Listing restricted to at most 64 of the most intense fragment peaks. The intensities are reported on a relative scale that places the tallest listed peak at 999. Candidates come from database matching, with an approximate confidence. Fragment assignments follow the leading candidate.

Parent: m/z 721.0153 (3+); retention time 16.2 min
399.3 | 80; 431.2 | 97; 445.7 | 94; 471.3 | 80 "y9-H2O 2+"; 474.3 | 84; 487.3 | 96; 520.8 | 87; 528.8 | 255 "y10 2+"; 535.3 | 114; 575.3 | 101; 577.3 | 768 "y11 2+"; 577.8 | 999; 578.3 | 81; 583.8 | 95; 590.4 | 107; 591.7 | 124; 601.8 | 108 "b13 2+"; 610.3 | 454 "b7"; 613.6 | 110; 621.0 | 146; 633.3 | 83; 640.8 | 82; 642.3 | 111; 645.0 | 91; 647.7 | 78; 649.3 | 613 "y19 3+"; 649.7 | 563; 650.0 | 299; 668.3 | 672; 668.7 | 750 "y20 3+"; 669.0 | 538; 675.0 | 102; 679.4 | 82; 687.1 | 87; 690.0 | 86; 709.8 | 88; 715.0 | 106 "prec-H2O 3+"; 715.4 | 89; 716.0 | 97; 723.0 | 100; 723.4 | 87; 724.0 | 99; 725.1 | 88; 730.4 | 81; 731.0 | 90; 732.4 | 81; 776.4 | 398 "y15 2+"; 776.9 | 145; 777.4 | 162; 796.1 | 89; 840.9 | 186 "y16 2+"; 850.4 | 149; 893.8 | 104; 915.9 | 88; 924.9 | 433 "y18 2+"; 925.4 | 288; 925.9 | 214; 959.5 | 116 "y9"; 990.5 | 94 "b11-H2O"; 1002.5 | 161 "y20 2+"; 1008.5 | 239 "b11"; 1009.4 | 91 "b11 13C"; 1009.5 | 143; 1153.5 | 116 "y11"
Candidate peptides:
  SAGPPAEPATEPPPSPGHSLQH	0.90
Elemental formula: C94H141N27O32; Calculated mass: 2160.0236 Da; Bonds covered: 8 of 21; Source protein: Aryl-hydrocarbon-interacting protein-like 1 (AIPL1, Q9NZN9); Residues: 363-384; Species: Homo sapiens

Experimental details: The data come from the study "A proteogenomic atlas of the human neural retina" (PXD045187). Source organism: Homo sapiens. Experimental condition: material: neural retina; clinical group: healthy (no visual impairment). The sample was digested using chymotrypsin. Source instrument: timsTOF Pro 2. Fragment masses are of low resolution, good to about 0.5 m/z.